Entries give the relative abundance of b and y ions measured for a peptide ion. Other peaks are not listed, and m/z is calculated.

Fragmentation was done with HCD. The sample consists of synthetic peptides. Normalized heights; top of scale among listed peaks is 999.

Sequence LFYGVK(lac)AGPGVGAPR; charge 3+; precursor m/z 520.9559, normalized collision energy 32
(172.11,22) [y_3 2+]
(175.12,549) [y_1]
(250.15,21) [y_5 2+]
(261.16,868) [b_2]
(272.17,190) [y_2]
(327.19,512) [y_7 2+]
(343.21,107) [y_3]
(355.70,37) [y_8 2+]
(390.72,57) [b_6 2+]
(391.22,89) [y_9 2+]
(400.23,999) [y_4]
(424.22,43) [b_3]
(426.24,24) [b_7 2+]
(454.75,18) [b_8 2+]
(481.24,87) [b_4]
(491.28,93) [y_10 2+]
(499.30,206) [y_5]
(540.81,4) [y_11 2+]
(556.32,520) [y_6]
(580.31,531) [b_5]
(581.32,37) [b_11 2+]
(645.35,8) [b_13 2+]
(650.85,34) [y_13 2+]
(653.37,432) [y_7]
(710.39,501) [y_8]
(780.43,873) [b_6]
(781.43,565) [y_9]
(851.47,31) [b_7]
(908.49,68) [b_8]
(981.55,122) [y_10]
(1062.56,23) [b_10]
(1080.62,5) [y_11]
(1137.64,12) [y_12]
(1218.65,13) [b_12]

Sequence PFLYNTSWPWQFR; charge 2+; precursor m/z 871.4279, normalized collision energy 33
(175.12,999) [y_1]
(245.13,425) [b_2]
(358.21,144) [b_3]
(733.38,301) [y_5]
(919.46,102) [y_6]
(1006.49,119) [y_7]
(1009.48,100) [b_8]
(1107.54,186) [y_8]
(1221.58,202) [y_9]
(1384.64,215) [y_10]
(1497.73,85) [y_11]

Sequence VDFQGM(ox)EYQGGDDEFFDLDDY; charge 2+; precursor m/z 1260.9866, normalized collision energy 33
(182.08,999) [y_1]
(215.10,468) [b_2]
(297.11,919) [y_2]
(362.17,199) [b_3]
(412.14,289) [y_3]
(490.23,352) [b_4]
(525.22,155) [y_4]
(547.25,449) [b_5]
(787.31,246) [y_6]

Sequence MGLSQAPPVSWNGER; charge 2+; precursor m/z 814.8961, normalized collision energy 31
(175.12,169) [y_1]
(189.07,153) [b_2]
(302.15,105) [b_3]
(304.16,16) [y_2]
(389.19,65) [b_4]
(472.73,31) [y_8 2+]
(475.23,69) [y_4]
(517.24,45) [b_5]
(521.26,291) [y_9 2+]
(588.28,90) [b_6]
(661.31,68) [y_5]
(748.34,98) [y_6]
(782.39,6) [b_8]
(847.41,22) [y_7]
(944.46,86) [y_8]
(1041.51,999) [y_9]
(1112.55,137) [y_10]
(1240.61,57) [y_11]
(1327.64,71) [y_12]

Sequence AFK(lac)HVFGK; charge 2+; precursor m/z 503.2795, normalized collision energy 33
(147.11,482) [y_1]
(204.13,929) [y_2]
(219.11,191) [b_2]
(351.20,966) [y_3]
(394.23,473) [y_6 2+]
(419.23,343) [b_3]
(450.27,500) [y_4]
(467.76,570) [y_7 2+]
(556.29,440) [b_4]
(587.33,953) [y_5]
(655.36,386) [b_5]
(787.45,999) [y_6]
(802.42,113) [b_6]
(859.45,59) [b_7]
(934.51,96) [y_7]

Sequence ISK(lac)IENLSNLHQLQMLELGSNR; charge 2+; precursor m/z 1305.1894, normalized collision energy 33
(175.12,295) [y_1]
(401.24,395) [b_3]
(433.22,414) [y_4]
(546.30,483) [y_5]
(643.37,111) [b_5]
(675.34,470) [y_6]
(757.41,262) [b_6]
(788.43,240) [y_7]
(919.47,348) [y_8]
(984.01,174) [y_17 2+]
(1047.53,535) [y_9]
(1048.53,232) [y_18 2+]
(1160.61,662) [y_10]
(1288.67,726) [y_11]
(1425.73,999) [y_12]
(1449.77,182) [b_12]
(1538.81,242) [y_13]
(1562.85,170) [b_13]
(1652.85,186) [y_14]
(1739.89,513) [y_15]

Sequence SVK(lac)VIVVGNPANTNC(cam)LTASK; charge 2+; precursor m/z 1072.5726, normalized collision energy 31
(147.11,107) [y_1]
(187.11,43) [b_2]
(234.14,125) [y_2]
(305.18,125) [y_3]
(387.22,999) [b_3]
(406.23,159) [y_4]
(486.29,765) [b_4]
(519.31,62) [y_5]
(599.38,437) [b_5]
(674.32,13) [y_13 2+]
(676.38,3) [b_13 2+]
(679.34,24) [y_6]
(698.44,328) [b_6]
(733.40,6) [b_14 2+]
(793.39,8) [y_7]
(797.51,82) [b_7]
(829.93,1) [y_16 2+]
(854.53,44) [b_8]
(869.96,1) [b_16 2+]
(956.00,23) [b_18 2+]
(968.58,40) [b_9]
(999.52,11) [b_19 2+]
(1079.52,4) [y_10]
(1347.63,162) [y_13]
(1351.76,17) [b_13]
(1839.96,11) [b_17]

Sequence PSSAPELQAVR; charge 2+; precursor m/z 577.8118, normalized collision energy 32
(175.12,414) [y_1]
(185.09,658) [b_2]
(272.12,517) [b_3]
(274.19,81) [y_2]
(343.16,316) [b_4]
(345.22,83) [y_3]
(358.21,31) [y_6 2+]
(406.73,228) [y_7 2+]
(440.21,18) [b_5]
(442.25,44) [y_8 2+]
(473.28,65) [y_4]
(586.37,228) [y_5]
(682.34,29) [b_7]
(715.41,112) [y_6]
(810.40,32) [b_8]
(812.46,999) [y_7]
(883.50,111) [y_8]
(970.53,249) [y_9]
(1057.56,141) [y_10]

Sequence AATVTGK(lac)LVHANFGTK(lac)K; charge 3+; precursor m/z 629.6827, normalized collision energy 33
(143.08,175) [b_2]
(147.11,233) [y_1]
(244.13,262) [b_3]
(343.20,39) [b_4]
(347.23,167) [y_2]
(444.25,41) [b_5]
(448.28,47) [y_3]
(487.76,111) [y_8 2+]
(505.30,105) [y_4]
(537.29,61) [y_9 2+]
(593.83,65) [y_10 2+]
(652.37,55) [y_5]
(693.89,135) [y_11 2+]
(701.38,130) [b_7]
(722.40,474) [y_12 2+]
(766.41,178) [y_6]
(772.93,999) [y_13 2+]
(822.46,198) [y_14 2+]
(837.45,308) [y_7]
(872.98,111) [y_15 2+]
(974.51,475) [y_8]
(1073.57,264) [y_9]
(1186.66,161) [y_10]

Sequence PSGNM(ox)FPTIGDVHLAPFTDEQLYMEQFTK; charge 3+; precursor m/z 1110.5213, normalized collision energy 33
(147.11,424) [y_1]
(185.09,215) [b_2]
(242.11,261) [b_3]
(248.16,178) [y_2]
(356.16,253) [b_4]
(395.23,246) [y_3]
(503.19,231) [b_5]
(523.29,202) [y_4]
(650.26,308) [b_6]
(652.33,183) [y_5]
(685.31,999) [b_13 2+]
(741.86,250) [b_14 2+]
(777.37,168) [b_15 2+]
(783.37,296) [y_6]
(848.36,91) [b_8]
(888.91,108) [y_14 2+]
(946.43,497) [y_7]
(961.44,161) [b_9]
(1007.47,81) [b_19 2+]
(1049.50,58) [y_17 2+]
(1059.52,188) [y_8]
(1099.04,41) [y_18 2+]
(1133.49,371) [b_11]
(1136.02,109) [b_21 2+]
(1187.58,99) [y_9]
(1192.56,66) [b_22 2+]
(1232.56,453) [b_12]
(1316.62,77) [y_10]
(1340.65,182) [y_23 2+]
(1369.62,49) [b_13]
(1431.65,63) [y_11]
(1482.70,60) [b_14]
(1532.69,126) [y_12]
(1553.74,97) [b_15]
(1679.76,44) [y_13]
(1776.81,590) [y_14]
(1847.85,229) [y_15]
(1960.94,59) [y_16]

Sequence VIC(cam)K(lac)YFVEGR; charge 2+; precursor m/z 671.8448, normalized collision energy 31
(175.12,425) [y_1]
(213.16,318) [b_2]
(232.14,527) [y_2]
(304.16,19) [y_5 2+]
(460.25,266) [y_4]
(485.75,35) [y_7 2+]
(584.79,37) [b_9 2+]
(607.32,600) [y_5]
(736.37,28) [b_5]
(770.38,999) [y_6]
(970.50,429) [y_7]
(982.51,10) [b_7]
(1130.53,5) [y_8]
(1243.61,15) [y_9]

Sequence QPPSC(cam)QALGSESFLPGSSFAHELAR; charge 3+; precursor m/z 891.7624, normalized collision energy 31
(175.12,145) [y_1]
(226.12,14) [b_2]
(246.16,34) [y_2]
(313.17,51) [y_5 2+]
(359.24,57) [y_3]
(410.20,33) [b_4]
(422.23,4) [y_7 2+]
(465.74,7) [y_8 2+]
(488.28,61) [y_4]
(509.26,24) [y_9 2+]
(537.77,29) [y_10 2+]
(570.23,25) [b_5]
(586.30,606) [y_11 2+]
(625.34,79) [y_5]
(642.84,64) [y_12 2+]
(696.38,62) [y_6]
(698.29,6) [b_6]
(759.89,6) [y_14 2+]
(769.33,34) [b_7]
(824.41,17) [y_15 2+]
(843.45,68) [y_7]
(882.41,107) [b_8]
(896.44,30) [y_17 2+]
(930.48,54) [y_8]
(939.44,48) [b_9]
(988.50,9) [y_19 2+]
(1017.51,60) [y_9]
(1026.47,3) [b_10]
(1074.53,100) [y_10]
(1132.54,31) [y_21 2+]
(1171.59,999) [y_11]
(1176.06,4) [y_22 2+]
(1214.57,15) [b_23 2+]
(1242.54,13) [b_12]
(1250.08,14) [b_24 2+]
(1284.67,70) [y_12]
(1389.61,6) [b_13]
(1431.74,12) [y_13]
(1518.77,18) [y_14]
(1734.84,13) [y_16]

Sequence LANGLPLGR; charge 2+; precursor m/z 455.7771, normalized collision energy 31
(175.12,140) [y_1]
(185.13,257) [b_2]
(221.64,95) [y_4 2+]
(232.14,26) [y_2]
(278.18,3) [y_5 2+]
(299.17,41) [b_3]
(345.22,31) [y_3]
(356.19,80) [b_4]
(363.72,2) [y_7 2+]
(399.24,21) [y_8 2+]
(442.28,999) [y_4]
(469.28,35) [b_5]
(555.36,63) [y_5]
(612.38,264) [y_6]
(679.41,2) [b_7]
(726.43,476) [y_7]
(797.46,156) [y_8]

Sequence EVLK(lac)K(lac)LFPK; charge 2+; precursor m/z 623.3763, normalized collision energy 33
(147.11,286) [y_1]
(229.12,302) [b_2]
(244.17,999) [y_2]
(342.20,37) [b_3]
(391.23,531) [y_3]
(452.78,85) [y_6 2+]
(504.32,193) [y_4]
(509.32,185) [y_7 2+]
(542.32,83) [b_4]
(704.43,617) [y_5]
(904.55,596) [y_6]
(1017.63,506) [y_7]
(1116.70,23) [y_8]